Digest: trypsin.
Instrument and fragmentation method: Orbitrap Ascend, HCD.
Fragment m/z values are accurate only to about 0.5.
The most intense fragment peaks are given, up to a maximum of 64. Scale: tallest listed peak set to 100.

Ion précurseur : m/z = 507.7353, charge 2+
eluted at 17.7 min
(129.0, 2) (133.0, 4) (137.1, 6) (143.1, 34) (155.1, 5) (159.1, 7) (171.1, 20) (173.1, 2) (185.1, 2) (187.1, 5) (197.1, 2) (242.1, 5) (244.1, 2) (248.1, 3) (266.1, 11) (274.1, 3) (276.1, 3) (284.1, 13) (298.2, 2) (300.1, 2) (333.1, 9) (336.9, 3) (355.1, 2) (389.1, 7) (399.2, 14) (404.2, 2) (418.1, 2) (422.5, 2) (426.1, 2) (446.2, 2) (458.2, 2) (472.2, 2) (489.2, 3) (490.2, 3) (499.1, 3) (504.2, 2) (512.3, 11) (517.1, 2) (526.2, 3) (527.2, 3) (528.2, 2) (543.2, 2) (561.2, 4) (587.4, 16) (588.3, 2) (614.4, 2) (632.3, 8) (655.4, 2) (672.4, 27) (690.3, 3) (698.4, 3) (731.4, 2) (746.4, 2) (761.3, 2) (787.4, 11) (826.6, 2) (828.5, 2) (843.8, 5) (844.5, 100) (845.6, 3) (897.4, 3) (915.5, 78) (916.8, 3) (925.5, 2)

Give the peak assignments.
137.1 → y1-H2O
143.1 → a2
155.1 → y1
171.1 → b2
266.1 → y2-H2O
284.1 → y2
399.2 → y3
512.3 → y4
655.4 → y5-NH3
672.4 → y5
731.4 → b7
787.4 → y6
844.5 → y7
845.6 → y7 13C
897.4 → y8-H2O
915.5 → y8

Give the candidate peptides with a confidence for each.
VAGDC[Carbamidomethyl]LDEK[Label:13C(6)15N(2)] (99%)